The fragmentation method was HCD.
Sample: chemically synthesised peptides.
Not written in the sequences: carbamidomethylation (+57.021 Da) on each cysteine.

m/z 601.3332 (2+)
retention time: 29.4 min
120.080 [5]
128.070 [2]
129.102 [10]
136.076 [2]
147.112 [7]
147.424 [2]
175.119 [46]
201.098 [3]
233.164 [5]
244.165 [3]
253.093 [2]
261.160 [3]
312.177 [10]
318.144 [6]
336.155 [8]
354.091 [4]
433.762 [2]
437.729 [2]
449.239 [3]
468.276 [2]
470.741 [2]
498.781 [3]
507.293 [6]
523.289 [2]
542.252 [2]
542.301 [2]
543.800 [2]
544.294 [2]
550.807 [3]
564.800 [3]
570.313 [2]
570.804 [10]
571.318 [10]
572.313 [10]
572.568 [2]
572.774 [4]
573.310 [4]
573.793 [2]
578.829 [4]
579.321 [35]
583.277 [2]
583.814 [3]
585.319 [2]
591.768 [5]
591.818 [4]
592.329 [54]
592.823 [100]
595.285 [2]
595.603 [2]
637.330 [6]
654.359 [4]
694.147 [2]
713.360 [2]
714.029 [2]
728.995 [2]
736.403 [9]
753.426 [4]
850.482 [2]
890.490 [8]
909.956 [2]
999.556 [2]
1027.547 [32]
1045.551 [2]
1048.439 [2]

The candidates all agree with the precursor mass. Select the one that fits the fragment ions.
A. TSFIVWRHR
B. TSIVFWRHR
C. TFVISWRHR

Choice A (TSFIVWRHR).

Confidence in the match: 99%
Annotated peaks:
  120.080 immonium F
  175.119 y1
  233.164 int FI-CO
  261.160 int FI
  312.177 y2
  318.144 b3-H2O
  336.155 b3
  433.762 y6++
  449.239 b4
  468.276 y3
  498.781 y7-NH3++
  507.293 y7++
  542.301 y8-NH3++
  550.807 y8++
  592.329 precursor-H2O++
  592.823 precursor-NH3++
  637.330 y4-NH3
  654.359 y4
  736.403 y5-NH3
  753.426 y5
  890.490 b7
  999.556 a8
  1027.547 b8